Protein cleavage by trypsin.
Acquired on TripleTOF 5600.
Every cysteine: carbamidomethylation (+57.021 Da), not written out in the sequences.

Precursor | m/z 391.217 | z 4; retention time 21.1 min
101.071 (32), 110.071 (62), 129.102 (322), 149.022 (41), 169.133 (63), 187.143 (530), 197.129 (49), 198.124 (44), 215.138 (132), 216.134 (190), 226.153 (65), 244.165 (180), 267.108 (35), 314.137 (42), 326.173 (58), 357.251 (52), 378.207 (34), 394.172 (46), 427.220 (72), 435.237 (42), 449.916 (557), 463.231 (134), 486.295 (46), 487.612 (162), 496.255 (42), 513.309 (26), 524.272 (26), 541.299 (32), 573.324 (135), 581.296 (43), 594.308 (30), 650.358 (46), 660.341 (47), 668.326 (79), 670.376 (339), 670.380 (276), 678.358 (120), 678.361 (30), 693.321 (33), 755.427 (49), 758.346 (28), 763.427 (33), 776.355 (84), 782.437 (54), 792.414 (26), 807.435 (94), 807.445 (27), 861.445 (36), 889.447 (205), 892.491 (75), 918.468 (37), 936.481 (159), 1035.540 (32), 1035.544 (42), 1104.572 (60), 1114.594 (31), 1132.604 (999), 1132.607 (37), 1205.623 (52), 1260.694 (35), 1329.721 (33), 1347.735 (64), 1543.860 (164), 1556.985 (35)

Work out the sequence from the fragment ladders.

The precursor, m/z 391.217 with charge state 4+, has neutral mass 1560.839 Da.

Here is the y series, read from the C-terminus and starting from water plus a proton (19.018):
y2 244.165: +225.147 = a gap that fits K + P (order open)
y3 357.251: +113.086 = L/I
y4 486.295: +129.044 = E
y5 573.324: +87.029 = S
y6 670.376: +97.052 = P
y7 807.435: +137.059 = H
y8 936.481: +129.046 = E
y9 1035.544: +99.063 = V
y10 1132.604: +97.060 = P
y11 1260.694: +128.090 = K
y12 1347.735: +87.041 = S
Between the last y ion and the whole peptide (MH+): 214.11 = a gap that fits D + V (order open)

Reading from the N-terminal end, the b series starts at a proton (1.007):
b2 215.138: +214.131 = a gap that fits L/I + T (order open)
b? 755.427: +540.289 = a gap that this step does not resolve
b? 892.491: +137.064 = H
b? 1205.623: +313.132 = a gap that this step does not resolve
Taking water and the last b ion from MH+ leaves 338.21 = a gap that this step does not resolve

From these steps alone: (214.131 Da)SKPVEHPSEL(225.147 Da). Any L could be I.

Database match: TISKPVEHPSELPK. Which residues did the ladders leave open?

TI accounts for the 214.131 gap (calc. 214.132).
PK accounts for the 225.147 gap (calc. 225.148).
Total: 1560.851 Da calculated, 1560.839 Da from the precursor.

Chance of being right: 0.99
Annotation:
110.071  imm H
129.102  y1-H2O
187.143  a2
197.129  b2-H2O
198.124  internal SK-H2O
215.138  b2
216.134  internal SK
226.153  y2-H2O
244.165  y2
267.108  internal EH
314.137  internal PSE
326.173  internal PVE
357.251  y3
378.207  y10+++
427.220  internal PSEL
449.916  y12+++
463.231  internal PVEH
486.295  y4
487.612  y13+++
524.272  internal PSELP
573.324  y5
594.308  b11-H2O++
670.376  y6
755.427  b7
807.435  y7
892.491  b8
918.468  y8-H2O
936.481  y8
1035.544  y9
1114.594  y10-H2O
1132.604  y10
1205.623  b11
1260.694  y11
1329.721  y12-H2O
1347.735  y12